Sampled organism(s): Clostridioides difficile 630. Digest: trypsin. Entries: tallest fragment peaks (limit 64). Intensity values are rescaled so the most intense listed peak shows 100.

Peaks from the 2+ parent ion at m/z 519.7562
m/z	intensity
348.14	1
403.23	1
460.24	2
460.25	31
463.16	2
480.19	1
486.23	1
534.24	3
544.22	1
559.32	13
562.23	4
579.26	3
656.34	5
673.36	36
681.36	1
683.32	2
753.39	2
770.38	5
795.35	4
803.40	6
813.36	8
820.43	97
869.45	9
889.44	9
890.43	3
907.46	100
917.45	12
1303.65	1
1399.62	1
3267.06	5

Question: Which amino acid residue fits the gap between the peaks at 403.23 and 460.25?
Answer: The residue matching the gap of 57.02 is glycine (G), residue mass 57.02.

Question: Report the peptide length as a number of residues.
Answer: The peptide has 9 residues.

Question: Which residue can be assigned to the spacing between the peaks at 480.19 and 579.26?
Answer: The observed gap, 99.07, agrees with the residue mass of valine (V), 99.07.

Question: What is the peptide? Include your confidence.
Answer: MSFNVGVER (secure)

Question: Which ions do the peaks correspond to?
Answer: b3-18 (348.14), y3 (403.23), y4 (460.25), b4-17 (463.16), b4 (480.19), y5 (559.32), b5-17 (562.23), b5 (579.26), y6-17 (656.34), y6 (673.36), y7-17 (803.40), y7 (820.43), y8-18 (889.44), y8-17 (890.43), y8 (907.46)

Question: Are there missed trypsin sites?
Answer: The peptide contains none.

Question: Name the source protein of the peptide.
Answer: Large ribosomal subunit protein bL19 (rplS, Q18BC1), residues 64 to 72.

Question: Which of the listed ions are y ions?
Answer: y3, y4, y5, y6, y7 and y8.